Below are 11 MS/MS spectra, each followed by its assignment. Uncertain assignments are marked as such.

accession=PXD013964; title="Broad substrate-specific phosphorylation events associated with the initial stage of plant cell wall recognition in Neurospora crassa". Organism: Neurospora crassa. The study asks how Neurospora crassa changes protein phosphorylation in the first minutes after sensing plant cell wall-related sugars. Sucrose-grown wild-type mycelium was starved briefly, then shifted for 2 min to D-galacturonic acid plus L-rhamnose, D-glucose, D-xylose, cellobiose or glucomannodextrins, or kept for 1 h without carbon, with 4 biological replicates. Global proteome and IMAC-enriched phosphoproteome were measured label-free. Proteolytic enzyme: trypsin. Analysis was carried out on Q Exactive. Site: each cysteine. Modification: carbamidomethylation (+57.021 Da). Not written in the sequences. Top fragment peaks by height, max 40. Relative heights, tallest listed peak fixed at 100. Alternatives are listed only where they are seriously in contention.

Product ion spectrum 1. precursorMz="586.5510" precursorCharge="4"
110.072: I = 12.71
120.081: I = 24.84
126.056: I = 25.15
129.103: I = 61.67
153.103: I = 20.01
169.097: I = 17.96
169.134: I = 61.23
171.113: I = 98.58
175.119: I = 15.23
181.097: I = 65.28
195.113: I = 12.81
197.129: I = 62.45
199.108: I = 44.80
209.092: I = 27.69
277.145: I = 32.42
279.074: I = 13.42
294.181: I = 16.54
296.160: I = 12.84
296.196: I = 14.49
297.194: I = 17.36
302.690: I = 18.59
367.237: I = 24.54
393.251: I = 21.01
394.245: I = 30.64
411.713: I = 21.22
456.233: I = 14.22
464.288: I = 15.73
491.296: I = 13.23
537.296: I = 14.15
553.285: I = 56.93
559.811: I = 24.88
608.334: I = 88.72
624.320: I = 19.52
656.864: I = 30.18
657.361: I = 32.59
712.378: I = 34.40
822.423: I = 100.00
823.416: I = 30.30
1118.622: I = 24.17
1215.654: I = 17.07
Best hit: TPPVVAST[+79.9663]PTPPPAKPTAPSHGR
Match probability: 45%
Alternatives: TPPVVAS[+79.9663]TPTPPPAKPTAPSHGR (prob. 20%); TPPVVASTPT[+79.9663]PPPAKPTAPSHGR (prob. 20%)
Too few site-determining ions to place the modification firmly.
Neutral mass: 2342.175 Da
Fragment assignments (best match): 175.119 y1 | 456.233 y4 | 553.285 y5 | 277.145 y5++ | 624.320 y6 | 822.423 y8 | 411.713 y8++ | 1118.622 y11 | 559.811 y11++ | 1215.654 y12 | 608.334 y12++ | 656.864 y13++ | 199.108 b2 | 296.160 b3 | 181.097 b2-H2O | 171.113 a2 | 169.097 PA internal | 169.134 PV-CO internal | 195.113 PP internal | 197.129 PV internal | 279.074 T[+79.9663]P internal | 294.181 PPV internal | 296.196 PVV internal | 297.194 PAK internal | 367.237 PVVA internal | 393.251 PPVV internal | 394.245 PPAK internal | 464.288 PPVVA internal | 491.296 PPPAK internal | 110.072 imm. H | 657.361 y13++ isotope

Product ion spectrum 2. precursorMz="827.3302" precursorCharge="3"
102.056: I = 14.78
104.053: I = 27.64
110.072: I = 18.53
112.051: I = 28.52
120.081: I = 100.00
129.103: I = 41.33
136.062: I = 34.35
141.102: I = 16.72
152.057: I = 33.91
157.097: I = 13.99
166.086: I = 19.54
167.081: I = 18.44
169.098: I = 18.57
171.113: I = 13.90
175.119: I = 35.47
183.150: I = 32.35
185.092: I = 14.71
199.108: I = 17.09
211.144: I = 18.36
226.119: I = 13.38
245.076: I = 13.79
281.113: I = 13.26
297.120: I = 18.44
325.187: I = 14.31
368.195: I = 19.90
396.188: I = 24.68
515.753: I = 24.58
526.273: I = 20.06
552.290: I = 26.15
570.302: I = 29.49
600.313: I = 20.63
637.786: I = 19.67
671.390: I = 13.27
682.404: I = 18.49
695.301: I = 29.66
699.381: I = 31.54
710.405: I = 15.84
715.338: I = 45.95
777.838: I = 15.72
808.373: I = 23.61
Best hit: [+42.0106]-SMSDSHESPNLEDLT[+79.9663]PEEANR
Match probability: 30%
Alternatives: [+42.0106]-SMSDSHES[+79.9663]PNLEDLTPEEANR (prob. 10%)
Too few site-determining ions to place the modification firmly.
Neutral mass: 2478.969 Da
Fragment assignments (best match): 175.119 y1 | 715.338 y6 | 102.056 a1 | 104.053 imm. M | 110.072 imm. H

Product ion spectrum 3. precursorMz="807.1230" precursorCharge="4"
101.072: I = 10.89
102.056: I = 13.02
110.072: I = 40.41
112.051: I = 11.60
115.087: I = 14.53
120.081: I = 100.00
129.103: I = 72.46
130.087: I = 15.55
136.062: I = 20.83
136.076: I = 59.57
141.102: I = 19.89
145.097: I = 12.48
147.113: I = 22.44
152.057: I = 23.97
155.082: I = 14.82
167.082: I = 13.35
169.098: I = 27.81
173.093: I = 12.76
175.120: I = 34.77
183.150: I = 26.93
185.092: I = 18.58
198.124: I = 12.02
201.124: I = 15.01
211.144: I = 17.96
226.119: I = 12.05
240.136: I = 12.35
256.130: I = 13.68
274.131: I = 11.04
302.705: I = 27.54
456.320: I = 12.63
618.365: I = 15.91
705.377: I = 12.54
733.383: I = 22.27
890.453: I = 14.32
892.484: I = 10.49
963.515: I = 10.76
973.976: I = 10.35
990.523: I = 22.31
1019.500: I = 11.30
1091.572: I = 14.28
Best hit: KSFDASAANVRPFSEST[+79.9663]PAYENASDVKEK
Match probability: 15%
Alternatives: KS[+79.9663]FDASAANVRPFSESTPAYENASDVKEK (prob. 15%); KSFDASAANVRPFSES[+79.9663]TPAYENASDVKEK (prob. 10%); KSFDAS[+79.9663]AANVRPFSESTPAYENASDVKEK (prob. 10%)
Too few site-determining ions to place the modification firmly.
Neutral mass: 3224.463 Da
Fragment assignments (best match): 147.113 y1 | 705.377 y6 | 890.453 y8 | 1019.500 y9 | 129.103 y1-H2O | 130.087 y1-NH3 | 198.124 b2-H2O | 102.056 imm. E | 120.081 imm. F | 136.076 imm. Y

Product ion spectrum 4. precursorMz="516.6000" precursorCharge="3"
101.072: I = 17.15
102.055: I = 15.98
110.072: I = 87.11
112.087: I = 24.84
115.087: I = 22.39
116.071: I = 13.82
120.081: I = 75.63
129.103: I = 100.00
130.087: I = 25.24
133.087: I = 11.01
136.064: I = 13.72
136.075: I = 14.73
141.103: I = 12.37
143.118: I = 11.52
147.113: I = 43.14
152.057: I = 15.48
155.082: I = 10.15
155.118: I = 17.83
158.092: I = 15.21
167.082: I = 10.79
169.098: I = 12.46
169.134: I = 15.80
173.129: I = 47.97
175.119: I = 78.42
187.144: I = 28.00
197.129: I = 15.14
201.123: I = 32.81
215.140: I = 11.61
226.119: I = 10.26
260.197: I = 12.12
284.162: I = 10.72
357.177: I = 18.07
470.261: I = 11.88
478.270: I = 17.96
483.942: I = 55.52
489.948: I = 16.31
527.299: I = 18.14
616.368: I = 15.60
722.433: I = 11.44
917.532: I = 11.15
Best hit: RLS[+79.9663]MPSRIPSPAR
Match probability: 70%
Alternatives: RLSMPS[+79.9663]RIPSPAR (prob. 20%)
Too few site-determining ions to place the modification firmly.
Neutral mass: 1546.778 Da
Fragment assignments (best match): 175.119 y1 | 527.299 y5 | 158.092 y1-NH3 | 470.261 b4-H3PO4 | 284.162 b5-H3PO4++ | 483.942 parent-H3PO4+++ | 112.087 imm. R-NH3

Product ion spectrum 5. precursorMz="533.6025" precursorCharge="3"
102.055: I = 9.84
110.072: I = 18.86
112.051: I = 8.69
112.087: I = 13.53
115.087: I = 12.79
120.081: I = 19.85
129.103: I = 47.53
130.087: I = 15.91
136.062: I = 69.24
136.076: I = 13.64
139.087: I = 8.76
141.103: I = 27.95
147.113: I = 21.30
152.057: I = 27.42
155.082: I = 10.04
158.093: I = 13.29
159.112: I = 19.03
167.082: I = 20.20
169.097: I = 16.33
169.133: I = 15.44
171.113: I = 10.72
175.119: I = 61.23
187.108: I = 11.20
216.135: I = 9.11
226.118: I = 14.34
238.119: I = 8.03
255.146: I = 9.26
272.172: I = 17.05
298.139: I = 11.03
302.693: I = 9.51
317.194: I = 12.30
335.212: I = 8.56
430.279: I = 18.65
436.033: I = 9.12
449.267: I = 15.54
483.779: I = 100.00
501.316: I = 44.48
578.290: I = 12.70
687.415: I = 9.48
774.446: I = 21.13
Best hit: SKSQQS[+79.9663]VSSVAIAAR
Match probability: 55%
Alternatives: SKS[+79.9663]QQSVSSVAIAAR (prob. 40%)
Too few site-determining ions to place the modification firmly.
Neutral mass: 1597.786 Da
Fragment assignments (best match): 175.119 y1 | 317.194 y3 | 430.279 y4 | 501.316 y5 | 687.415 y7 | 774.446 y8 | 216.135 b2 | 158.093 y1-NH3 | 112.087 imm. R-NH3

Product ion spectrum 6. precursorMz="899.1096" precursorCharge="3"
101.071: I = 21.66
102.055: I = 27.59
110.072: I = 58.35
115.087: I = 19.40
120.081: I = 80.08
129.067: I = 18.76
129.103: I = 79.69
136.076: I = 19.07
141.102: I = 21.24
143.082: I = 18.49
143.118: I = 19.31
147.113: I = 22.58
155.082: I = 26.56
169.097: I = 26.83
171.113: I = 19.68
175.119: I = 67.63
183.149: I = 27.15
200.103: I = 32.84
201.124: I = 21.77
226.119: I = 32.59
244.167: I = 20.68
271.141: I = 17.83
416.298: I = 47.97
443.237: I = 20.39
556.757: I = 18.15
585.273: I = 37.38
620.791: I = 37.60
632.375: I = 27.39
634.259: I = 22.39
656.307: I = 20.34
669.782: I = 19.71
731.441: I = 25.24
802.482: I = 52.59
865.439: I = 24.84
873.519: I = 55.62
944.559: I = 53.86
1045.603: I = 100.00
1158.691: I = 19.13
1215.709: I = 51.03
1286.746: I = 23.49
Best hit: SMS[+79.9663]PSRGGDALAGAAAGITAAAVTDKLR
Match probability: 75%
Alternatives: SMSPS[+79.9663]RGGDALAGAAAGITAAAVTDKLR (prob. 15%); S[+79.9663]MSPSRGGDALAGAAAGITAAAVTDKLR (prob. 10%)
Too few site-determining ions to place the modification firmly.
Neutral mass: 2694.307 Da
Fragment assignments (best match): 175.119 y1 | 416.298 y3 | 632.375 y5 | 731.441 y6 | 802.482 y7 | 873.519 y8 | 944.559 y9 | 1045.603 y10 | 1158.691 y11 | 1215.709 y12 | 1286.746 y13 | 634.259 b13++ | 669.782 b14++ | 556.757 b12-H3PO4++ | 585.273 b13-H3PO4++ | 620.791 b14-H3PO4++ | 656.307 b15-H3PO4++ | 101.071 AG-CO internal | 115.087 AA-CO internal | 129.067 AG internal | 143.082 AA internal | 143.118 GI-CO internal | 171.113 GI internal | 200.103 AGA internal | 201.124 VT internal | 271.141 AGAA internal

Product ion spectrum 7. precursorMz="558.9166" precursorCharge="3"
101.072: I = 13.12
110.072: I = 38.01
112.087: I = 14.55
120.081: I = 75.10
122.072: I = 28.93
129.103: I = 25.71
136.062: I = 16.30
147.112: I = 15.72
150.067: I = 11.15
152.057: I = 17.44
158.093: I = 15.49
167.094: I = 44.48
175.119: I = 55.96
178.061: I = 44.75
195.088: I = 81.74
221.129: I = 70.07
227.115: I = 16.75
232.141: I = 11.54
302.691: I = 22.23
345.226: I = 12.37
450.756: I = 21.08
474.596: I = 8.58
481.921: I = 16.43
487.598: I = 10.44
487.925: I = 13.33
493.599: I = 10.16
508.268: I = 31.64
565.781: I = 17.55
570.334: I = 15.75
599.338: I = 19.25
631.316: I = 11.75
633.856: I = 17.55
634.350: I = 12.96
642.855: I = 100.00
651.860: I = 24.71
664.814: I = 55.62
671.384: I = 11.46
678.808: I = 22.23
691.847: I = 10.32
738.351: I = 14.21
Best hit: GHSS[+79.9663]RLSTTGS[+79.9663]VLGR
Match probability: 25%
Alternatives: GHS[+79.9663]SRLSTTGS[+79.9663]VLGR (prob. 20%); GHSSRLS[+79.9663]TTGS[+79.9663]VLGR (prob. 15%); GHSSRLST[+79.9663]TGS[+79.9663]VLGR (prob. 10%)
Too few site-determining ions to place the modification firmly.
Neutral mass: 1673.728 Da
Fragment assignments (best match): 175.119 y1 | 232.141 y2 | 345.226 y3 | 195.088 b2 | 158.093 y1-NH3 | 570.334 y6-H3PO4 | 671.384 y7-H3PO4 | 691.847 y13-H3PO4++ | 167.094 a2 | 110.072 imm. H | 112.087 imm. R-NH3

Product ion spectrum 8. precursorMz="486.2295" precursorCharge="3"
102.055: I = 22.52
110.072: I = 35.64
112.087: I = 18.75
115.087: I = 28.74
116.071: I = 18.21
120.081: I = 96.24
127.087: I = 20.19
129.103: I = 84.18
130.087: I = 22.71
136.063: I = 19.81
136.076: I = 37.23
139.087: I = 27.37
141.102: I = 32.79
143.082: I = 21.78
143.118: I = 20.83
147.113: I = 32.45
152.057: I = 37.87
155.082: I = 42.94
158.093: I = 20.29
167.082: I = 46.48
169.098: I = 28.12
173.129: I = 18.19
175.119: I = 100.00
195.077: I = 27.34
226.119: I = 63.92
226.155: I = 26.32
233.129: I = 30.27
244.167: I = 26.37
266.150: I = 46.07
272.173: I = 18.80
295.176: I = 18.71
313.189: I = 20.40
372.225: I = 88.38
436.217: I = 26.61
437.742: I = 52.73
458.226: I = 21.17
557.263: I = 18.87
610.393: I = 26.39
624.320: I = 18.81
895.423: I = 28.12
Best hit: S[+79.9663]ATVSELGPYPQK
Match probability: 25%
Alternatives: SATVS[+79.9663]ELGPYPQK (prob. 25%); SAT[+79.9663]VSELGPYPQK (prob. 20%); SATVSELGPY[+79.9663]PQK (prob. 15%)
Too few site-determining ions to place the modification firmly.
Neutral mass: 1455.667 Da
Fragment assignments (best match): 147.113 y1 | 372.225 y3 | 129.103 y1-H2O | 130.087 y1-NH3 | 557.263 b6-H3PO4 | 102.055 imm. E | 136.076 imm. Y

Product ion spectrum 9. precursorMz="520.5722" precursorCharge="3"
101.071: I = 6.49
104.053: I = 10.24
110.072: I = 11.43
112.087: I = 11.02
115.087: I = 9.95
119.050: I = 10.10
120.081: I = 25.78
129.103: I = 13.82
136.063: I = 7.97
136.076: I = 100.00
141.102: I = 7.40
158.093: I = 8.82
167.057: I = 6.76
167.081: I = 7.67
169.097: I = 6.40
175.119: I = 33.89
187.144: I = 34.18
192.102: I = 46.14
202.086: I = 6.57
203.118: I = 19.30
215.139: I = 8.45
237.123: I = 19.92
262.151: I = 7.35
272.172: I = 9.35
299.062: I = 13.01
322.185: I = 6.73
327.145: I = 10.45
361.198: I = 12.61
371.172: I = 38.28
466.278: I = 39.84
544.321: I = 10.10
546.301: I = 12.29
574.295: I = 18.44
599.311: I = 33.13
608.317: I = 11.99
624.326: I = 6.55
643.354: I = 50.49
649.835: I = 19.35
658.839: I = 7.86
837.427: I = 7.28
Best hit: YTGFRPPS[+79.9663]PTNSR
Match probability: 90%
Alternatives: YT[+79.9663]GFRPPSPTNSR (prob. 5%)
Too few site-determining ions to place the modification firmly.
Monoisotopic mass: 1558.6930 Da | Precursor error: +1.2 ppm | Neutral mass: 1558.695 Da | Order taken from the database: Y1-S8, P9-N11
Fragment assignments (best match): 175.119 y1 | 262.151 y2 | 574.295 y5 | 158.093 y1-NH3 | 837.427 y8-H3PO4 | 599.311 y11-H3PO4++ | 649.835 y12-H3PO4++ | 237.123 a2 | 361.198 GFR internal | 112.087 imm. R-NH3 | 120.081 imm. F | 136.076 imm. Y

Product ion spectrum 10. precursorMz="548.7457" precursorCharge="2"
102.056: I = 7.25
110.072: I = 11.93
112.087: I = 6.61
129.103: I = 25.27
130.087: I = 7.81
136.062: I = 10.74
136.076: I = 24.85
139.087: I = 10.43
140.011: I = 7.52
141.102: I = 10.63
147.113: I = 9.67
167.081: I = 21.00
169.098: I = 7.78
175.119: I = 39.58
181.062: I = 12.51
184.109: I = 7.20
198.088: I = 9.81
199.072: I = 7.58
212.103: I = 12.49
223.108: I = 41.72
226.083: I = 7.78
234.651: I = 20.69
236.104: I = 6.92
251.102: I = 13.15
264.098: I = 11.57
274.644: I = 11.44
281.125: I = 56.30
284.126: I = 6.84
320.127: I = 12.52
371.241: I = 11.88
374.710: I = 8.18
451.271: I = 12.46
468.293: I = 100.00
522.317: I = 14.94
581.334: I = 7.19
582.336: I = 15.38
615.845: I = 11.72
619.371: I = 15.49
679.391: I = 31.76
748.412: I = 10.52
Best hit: SYS[+79.9663]PNPPVR
Match probability: 99%
Monoisotopic mass: 1095.4750 Da | Precursor error: +1.7 ppm | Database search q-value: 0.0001 | Neutral mass: 1095.477 Da | Order taken from the database: S1-Y2, P7-V8
Fragment assignments: 175.119 y1 | 371.241 y3 | 468.293 y4 | 234.651 y4++ | 582.336 y5 | 679.391 y6 | 251.102 b2 | 451.271 y4-NH3 | 748.412 y7-H3PO4 | 374.710 y7-H3PO4++ | 320.127 b3-H3PO4 | 223.108 a2 | 184.109 PN-CO internal | 212.103 PN internal | 112.087 imm. R-NH3 | 136.076 imm. Y

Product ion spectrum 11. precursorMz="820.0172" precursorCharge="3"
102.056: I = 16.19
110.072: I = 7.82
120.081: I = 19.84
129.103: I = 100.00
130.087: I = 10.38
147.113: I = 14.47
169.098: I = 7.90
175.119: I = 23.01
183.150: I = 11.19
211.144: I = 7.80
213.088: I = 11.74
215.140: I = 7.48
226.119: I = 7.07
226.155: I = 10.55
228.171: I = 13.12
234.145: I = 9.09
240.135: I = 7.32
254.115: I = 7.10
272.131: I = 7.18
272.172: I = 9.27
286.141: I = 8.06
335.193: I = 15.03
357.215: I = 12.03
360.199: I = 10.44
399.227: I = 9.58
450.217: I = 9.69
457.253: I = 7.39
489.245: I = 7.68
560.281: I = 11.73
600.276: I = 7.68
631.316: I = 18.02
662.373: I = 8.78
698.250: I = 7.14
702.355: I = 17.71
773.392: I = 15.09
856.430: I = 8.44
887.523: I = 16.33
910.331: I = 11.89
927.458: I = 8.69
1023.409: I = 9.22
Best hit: RDS[+79.9663]STAPDLISDEAM[+15.9949]AAAAEANR
Match probability: 35%
Alternatives: RDSS[+79.9663]TAPDLISDEAM[+15.9949]AAAAEANR (prob. 35%); RDSST[+79.9663]APDLISDEAM[+15.9949]AAAAEANR (prob. 15%)
Too few site-determining ions to place the modification firmly.
Neutral mass: 2457.030 Da
Fragment assignments (best match): 175.119 y1 | 360.199 y3 | 489.245 y4 | 560.281 y5 | 631.316 y6 | 702.355 y7 | 773.392 y8 | 272.131 b2 | 698.250 b6 | 910.331 b8 | 1023.409 b9 | 856.430 y9-CH4SO | 927.458 y10-CH4SO | 600.276 b6-H3PO4 | 102.056 imm. E